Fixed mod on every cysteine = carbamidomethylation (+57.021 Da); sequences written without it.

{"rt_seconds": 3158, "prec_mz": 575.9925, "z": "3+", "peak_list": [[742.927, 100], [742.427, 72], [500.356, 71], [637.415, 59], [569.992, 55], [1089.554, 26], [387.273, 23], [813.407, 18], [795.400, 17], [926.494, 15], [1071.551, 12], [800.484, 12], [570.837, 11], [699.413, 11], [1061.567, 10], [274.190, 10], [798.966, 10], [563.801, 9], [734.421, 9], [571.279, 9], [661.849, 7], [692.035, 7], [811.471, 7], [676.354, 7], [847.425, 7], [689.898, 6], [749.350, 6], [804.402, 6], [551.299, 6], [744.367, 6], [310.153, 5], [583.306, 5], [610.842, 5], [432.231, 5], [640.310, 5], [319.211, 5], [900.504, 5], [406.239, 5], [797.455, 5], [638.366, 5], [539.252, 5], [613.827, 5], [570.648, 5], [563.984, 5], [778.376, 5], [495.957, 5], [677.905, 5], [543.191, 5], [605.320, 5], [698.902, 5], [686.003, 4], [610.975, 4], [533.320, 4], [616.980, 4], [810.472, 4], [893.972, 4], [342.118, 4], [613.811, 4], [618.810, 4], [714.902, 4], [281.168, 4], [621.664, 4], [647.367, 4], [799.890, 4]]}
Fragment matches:
* 742.927 = y12++ isotope
* 742.427 = y12++
* 500.356 = y4
* 637.415 = y5
* 569.992 = prec-H2O+++
* 1089.554 = b9
* 387.273 = y3
* 813.407 = b7
* 795.400 = b7-H2O
* 926.494 = b8
* 1071.551 = b9-H2O
* 800.484 = y6
* 1061.567 = a9
* 274.190 = y2
* 798.966 = y13++
* 661.849 = b11-NH3++
* 689.898 = y11-H2O++
* 640.310 = internal PEIYH
* 319.211 = y5++
* 698.902 = y11++
* 613.811 = b10++
Rank 1: ELSTRPEIYHLLVR
Confidence: 99%
PTMs: none
Chemical formula: C78H128N22O22
Precursor error: -1.0 ppm
Intensity explained: 69%
Bond coverage: 9 of 13
Order not shown by the fragments: T4-E7, V13-R14

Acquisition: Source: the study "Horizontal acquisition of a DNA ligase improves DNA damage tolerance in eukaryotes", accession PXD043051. Organism of origin: Adineta vaga. Sample details: material: whole animal soluble protein extract. Protease for the digest: trypsin. The instrument used was timsTOF Pro.